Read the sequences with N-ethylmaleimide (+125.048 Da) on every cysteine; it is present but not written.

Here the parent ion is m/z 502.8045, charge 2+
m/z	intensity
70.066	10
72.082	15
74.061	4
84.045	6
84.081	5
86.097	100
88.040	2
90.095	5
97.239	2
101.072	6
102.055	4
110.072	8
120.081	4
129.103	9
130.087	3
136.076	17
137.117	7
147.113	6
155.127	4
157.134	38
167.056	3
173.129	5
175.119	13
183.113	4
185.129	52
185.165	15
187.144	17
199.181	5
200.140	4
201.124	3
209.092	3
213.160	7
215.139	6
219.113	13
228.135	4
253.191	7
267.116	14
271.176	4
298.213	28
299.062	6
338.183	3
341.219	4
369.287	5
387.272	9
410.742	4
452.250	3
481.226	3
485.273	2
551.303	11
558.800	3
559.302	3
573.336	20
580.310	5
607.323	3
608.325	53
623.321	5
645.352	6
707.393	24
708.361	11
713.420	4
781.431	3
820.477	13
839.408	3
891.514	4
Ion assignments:
155.127	y1 +K[+8.0142]
551.303	y6
608.325	y7 +G
707.393	y8 +V
820.477	y9 +L
410.742	y9^2+
891.514	y10 +A
185.129	b2 +LA
298.213	b3 +L
137.117	y1-H2O
219.113	y5-NH3^2+
157.134	a2
185.165	internal LV-CO
213.160	internal LV
341.219	internal ALVG
70.066	imm. P
72.082	imm. V
86.097	imm. L/I
Best match: LALVGPNGAGK[+8.0142]
ID confidence: near certain
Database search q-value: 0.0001
Measured neutral mass: 1003.594 Da

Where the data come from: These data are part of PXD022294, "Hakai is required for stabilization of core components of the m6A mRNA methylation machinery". Species: Drosophila melanogaster. The sample: strain: S2R+; material: cells; silac mix: Hakai knockdown (heavy) vs lacZ control knockdown (light), forward. enzyme=trypsin. Fragmentation was carried out by HCD, with Q Exactive Plus as the instrument.